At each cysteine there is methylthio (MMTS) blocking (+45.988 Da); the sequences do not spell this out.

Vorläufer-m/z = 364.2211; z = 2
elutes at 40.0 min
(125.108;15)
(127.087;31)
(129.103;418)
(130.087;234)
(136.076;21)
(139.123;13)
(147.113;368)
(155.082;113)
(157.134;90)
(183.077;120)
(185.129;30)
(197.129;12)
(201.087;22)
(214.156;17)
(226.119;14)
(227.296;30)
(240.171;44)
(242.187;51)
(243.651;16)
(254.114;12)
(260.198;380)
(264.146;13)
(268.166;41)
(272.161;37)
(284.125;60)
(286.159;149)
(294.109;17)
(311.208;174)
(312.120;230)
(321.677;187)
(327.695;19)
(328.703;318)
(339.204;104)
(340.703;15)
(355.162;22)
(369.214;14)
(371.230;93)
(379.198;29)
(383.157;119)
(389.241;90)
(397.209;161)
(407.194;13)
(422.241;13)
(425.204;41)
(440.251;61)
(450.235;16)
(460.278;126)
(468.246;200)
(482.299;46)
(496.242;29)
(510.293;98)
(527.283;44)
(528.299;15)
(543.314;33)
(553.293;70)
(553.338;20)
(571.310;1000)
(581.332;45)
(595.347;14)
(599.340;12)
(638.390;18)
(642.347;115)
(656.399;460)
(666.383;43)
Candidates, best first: {"ALT[Dehydrated]AELK": "90%"}
Modifications: dehydration on T3; Calculated monoisotopic mass: 726.4276 Da; Precursor error: +0.1 ppm; Bond coverage: 6 of 6; Observed mass: 726.428 Da; Order not fixed by the main ion series: none
Fragment assignments: 127.087: T[Dehydrated]A-CO internal, 129.103: y1-H2O, 130.087: y1-NH3, 147.113: y1, 155.082: T[Dehydrated]A internal, 157.134: a2, 183.077: AE-H2O internal, 185.129: b2, 197.129: LT[Dehydrated] internal, 201.087: AE internal, 240.171: a3, 242.187: y2-H2O, 260.198: y2, 268.166: b3, 272.161: y5(2+), 284.125: T[Dehydrated]AE internal, 311.208: a4, 328.703: y6(2+), 339.204: b4, 371.230: y3-H2O, 389.241: y3, 397.209: LT[Dehydrated]AE internal, 440.251: a5, 450.235: b5-H2O, 460.278: y4, 468.246: b5, 543.314: y5, 553.338: a6, 581.332: b6, 638.390: y6-H2O, 656.399: y6

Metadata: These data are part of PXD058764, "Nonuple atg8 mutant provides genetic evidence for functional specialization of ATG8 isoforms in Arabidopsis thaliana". The material is from Arabidopsis thaliana. Sample details: strain: Col-0; material: seedlings, 7-day-old; extract: streptavidin pull-down of biotinylated proteins, on-bead trypsin digest. Digestion: trypsin. The fragmentation method was HCD, and the measurements were made on Orbitrap Exploris 480.